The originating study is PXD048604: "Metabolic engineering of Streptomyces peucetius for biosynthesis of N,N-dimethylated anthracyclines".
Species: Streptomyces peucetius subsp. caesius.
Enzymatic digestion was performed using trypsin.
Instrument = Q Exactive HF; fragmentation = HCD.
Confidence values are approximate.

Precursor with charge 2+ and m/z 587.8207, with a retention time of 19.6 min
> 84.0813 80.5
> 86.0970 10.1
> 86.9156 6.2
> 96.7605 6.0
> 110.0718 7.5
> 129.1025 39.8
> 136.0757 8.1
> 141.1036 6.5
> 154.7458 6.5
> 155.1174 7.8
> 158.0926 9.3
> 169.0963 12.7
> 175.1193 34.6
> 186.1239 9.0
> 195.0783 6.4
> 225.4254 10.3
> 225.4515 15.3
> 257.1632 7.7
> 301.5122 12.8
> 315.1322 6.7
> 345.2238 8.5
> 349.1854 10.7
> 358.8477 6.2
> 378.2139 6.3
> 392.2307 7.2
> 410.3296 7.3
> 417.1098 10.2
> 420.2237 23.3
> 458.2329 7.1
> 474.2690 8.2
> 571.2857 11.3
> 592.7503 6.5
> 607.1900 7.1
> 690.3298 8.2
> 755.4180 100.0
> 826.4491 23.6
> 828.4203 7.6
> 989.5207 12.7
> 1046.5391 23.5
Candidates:
  KGYAPAVQGQR (0.99)
Modified residues: none; Formula: C51H83N17O15; Monoisotopic mass: 1173.6255 Da; Share of listed intensity explained: 62%; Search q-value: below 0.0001; Source protein: WGR domain-containing protein (OGH68_25390, A0ABY6IBW6); Protein positions: 68-78; Protein's organism: Streptomyces peucetius; Measured neutral mass: 1173.627 Da
Peaks accounted for: imm. K-NH3 at 84.0813, imm. Y at 136.0757, y1-NH3+ at 158.0926, b2-NH3+ at 169.0963, y1+ at 175.1193, b2+ at 186.1239, b3+ at 349.1854, y7++ at 378.2139, a4+ at 392.2307, b4+ at 420.2237, b6-NH3+ at 571.2857, y7+ at 755.4180, y8+ at 826.4491, y9+ at 989.5207, y10+ at 1046.5391